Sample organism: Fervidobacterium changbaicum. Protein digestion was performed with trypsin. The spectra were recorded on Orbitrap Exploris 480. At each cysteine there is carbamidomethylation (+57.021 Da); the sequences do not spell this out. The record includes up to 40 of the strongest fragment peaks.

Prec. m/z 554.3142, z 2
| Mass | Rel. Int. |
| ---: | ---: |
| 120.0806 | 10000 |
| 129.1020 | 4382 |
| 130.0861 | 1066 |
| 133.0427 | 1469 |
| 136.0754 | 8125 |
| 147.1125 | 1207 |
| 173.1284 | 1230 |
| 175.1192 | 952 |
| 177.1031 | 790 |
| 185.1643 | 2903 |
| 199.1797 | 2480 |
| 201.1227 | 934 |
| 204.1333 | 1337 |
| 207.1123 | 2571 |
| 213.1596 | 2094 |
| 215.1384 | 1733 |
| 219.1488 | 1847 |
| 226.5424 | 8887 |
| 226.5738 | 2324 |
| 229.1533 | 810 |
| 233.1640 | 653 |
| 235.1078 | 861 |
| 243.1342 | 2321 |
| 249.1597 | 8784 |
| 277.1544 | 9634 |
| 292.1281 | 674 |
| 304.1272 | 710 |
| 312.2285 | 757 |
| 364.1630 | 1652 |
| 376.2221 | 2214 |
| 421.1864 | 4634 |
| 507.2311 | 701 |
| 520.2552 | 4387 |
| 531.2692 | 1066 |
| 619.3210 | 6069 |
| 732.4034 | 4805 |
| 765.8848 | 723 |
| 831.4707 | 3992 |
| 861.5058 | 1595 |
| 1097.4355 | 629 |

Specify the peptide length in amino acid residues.
Length: 10 residues.

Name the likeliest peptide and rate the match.
LYVIVVGCGK (0.99)

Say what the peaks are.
[(147.11, "y1"), (204.13, "y2"), (364.16, "y3"), (421.19, "y4"), (520.26, "y5"), (619.32, "y6"), (732.40, "y7"), (831.47, "y8"), (277.15, "b2"), (376.22, "b3"), (129.10, "y1-H2O"), (130.09, "y1-NH3"), (249.16, "a2"), (185.16, "int. VI-CO"), (213.16, "int. VI"), (312.23, "int. VIV"), (133.04, "immonium C(cam)"), (136.08, "immonium Y")]